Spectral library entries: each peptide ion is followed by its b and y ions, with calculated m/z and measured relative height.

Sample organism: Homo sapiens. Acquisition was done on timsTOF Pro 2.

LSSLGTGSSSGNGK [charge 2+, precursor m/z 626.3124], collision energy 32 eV
462.231 100 y5
636.295 44 y7
693.316 40 y8
794.364 68 y9
851.385 75 y10
964.469 47 y11
1138.533 45 y13

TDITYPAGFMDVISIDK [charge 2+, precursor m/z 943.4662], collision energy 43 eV
217.082 18 b2
262.140 21 y2
330.166 41 b3
375.224 19 y3
431.214 100 b4
462.256 37 y4
575.340 37 y5
594.277 100 b5
674.408 10 y6
691.330 9 b6
762.367 14 b7
789.435 23 y7
819.388 14 b8
920.476 10 y8
966.457 14 b9
1067.544 11 y9
1097.497 20 b10
1124.566 11 y10
1195.603 24 y11
1292.656 86 y12
1311.593 17 b12
1424.677 10 b13
1455.719 22 y13
1556.766 3 y14
1624.793 11 b15

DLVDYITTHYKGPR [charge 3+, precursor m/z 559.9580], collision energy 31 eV
229.118 71 b2
379.209 16 y6++
480.257 51 y8++
536.799 100 y9++
618.330 52 y10++
620.352 35 y5
675.340 77 b11++
675.844 73 y11++
725.378 57 y12++
757.410 28 y6
781.920 48 y13++
820.409 56 b7
858.458 34 y7
959.506 56 y8
1072.590 86 y9

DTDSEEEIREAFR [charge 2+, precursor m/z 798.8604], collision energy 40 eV
332.109 100 b3
393.224 71 y3
419.141 31 b4
522.267 76 y4
919.353 25 b8
920.495 79 y7

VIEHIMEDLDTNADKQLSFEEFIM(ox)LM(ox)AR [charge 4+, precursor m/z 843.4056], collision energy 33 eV
246.156 28 y2
327.159 42 y5++
383.701 39 y6++
393.191 33 y3
457.235 52 y7++
506.276 21 y4
521.757 93 y8++
586.278 58 y9++
592.345 31 b5
598.287 8 b10++
648.811 22 b11++
653.311 100 y5
659.812 48 y10++
741.351 49 b13++
766.395 61 y6
913.463 33 y7
926.941 32 b16++
967.455 21 b8
980.979 57 y16++
983.483 55 b17++
1026.999 39 b18++
1038.000 27 y17++
1042.506 31 y8
1088.524 40 y18++
1100.533 30 b19++
1165.054 50 b20++
1171.549 14 y9
1195.566 30 b10
1229.576 30 b21++
1303.110 50 b22++
1359.652 9 b23++

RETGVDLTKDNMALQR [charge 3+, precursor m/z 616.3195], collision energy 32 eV
416.262 31 y3
444.220 59 b4
487.299 50 y4
538.779 79 y9++
543.289 27 b5
558.288 100 b10++
658.315 54 b6
716.348 46 b13++
732.382 50 y6
771.400 45 b7
847.409 82 y7
872.447 34 b8
975.504 37 y8
1000.542 29 b9
1115.569 16 b10